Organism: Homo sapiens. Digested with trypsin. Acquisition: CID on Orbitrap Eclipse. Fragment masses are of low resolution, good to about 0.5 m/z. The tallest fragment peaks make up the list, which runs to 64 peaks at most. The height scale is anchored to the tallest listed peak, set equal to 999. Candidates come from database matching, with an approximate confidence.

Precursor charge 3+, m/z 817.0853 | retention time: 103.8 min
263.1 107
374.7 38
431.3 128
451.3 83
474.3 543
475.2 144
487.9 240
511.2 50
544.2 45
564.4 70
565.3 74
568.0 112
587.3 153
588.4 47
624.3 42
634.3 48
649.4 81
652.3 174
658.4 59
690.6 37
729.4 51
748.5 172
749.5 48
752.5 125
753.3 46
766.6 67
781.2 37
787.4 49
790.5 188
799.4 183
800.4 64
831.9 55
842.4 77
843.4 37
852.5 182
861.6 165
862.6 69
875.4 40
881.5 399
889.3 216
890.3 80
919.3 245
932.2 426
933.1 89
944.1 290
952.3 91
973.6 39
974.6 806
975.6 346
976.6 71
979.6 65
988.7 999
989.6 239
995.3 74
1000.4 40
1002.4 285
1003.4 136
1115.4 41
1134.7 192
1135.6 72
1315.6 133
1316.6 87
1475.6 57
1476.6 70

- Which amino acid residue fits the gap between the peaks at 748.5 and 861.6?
  For a gap of 113.1, the match is leucine or isoleucine (L/I), with residue mass 113.1.

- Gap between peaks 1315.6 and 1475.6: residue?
  A residue mass of 160.0, that of cysteine (C) with carbamidomethylation, matches the observed gap of 160.0.

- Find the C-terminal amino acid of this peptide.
  Phenylalanine, symbol F.

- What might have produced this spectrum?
  (tmtpro)-GTSVVLIC(cam)PQDGMEAIPNPF (99%)

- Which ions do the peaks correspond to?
  y2 at 263.1 | y4 at 474.3 | y5 at 587.3 | y6 at 658.4 | y7 at 787.4 | y12 at 1315.6 | y13 at 1475.6 | b4 at 649.4 | b5 at 748.5 | b6 at 861.6 | b6++ at 431.3 | b7 at 974.6 | b7++ at 487.9 | b8 at 1134.7 | b8++ at 568.0 | b12++ at 766.6 | b13++ at 831.9 | b15++ at 932.2 | b16++ at 988.7 | y15-H2O++ at 842.4 | b16-H2O++ at 979.6 | y4 isotope at 475.2 | y5 isotope at 588.4 | b5 isotope at 749.5 | b6 isotope at 862.6 | b7 isotope at 975.6 | b8 isotope at 1135.6 | y12 isotope at 1316.6

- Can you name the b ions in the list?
  b4, b5, b6, b7, b8, b12, b13, b15 and b16.

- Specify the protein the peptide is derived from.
  U6 snRNA-associated Sm-like protein LSm7 (LSM7, Q9UK45), residues 78 to 97.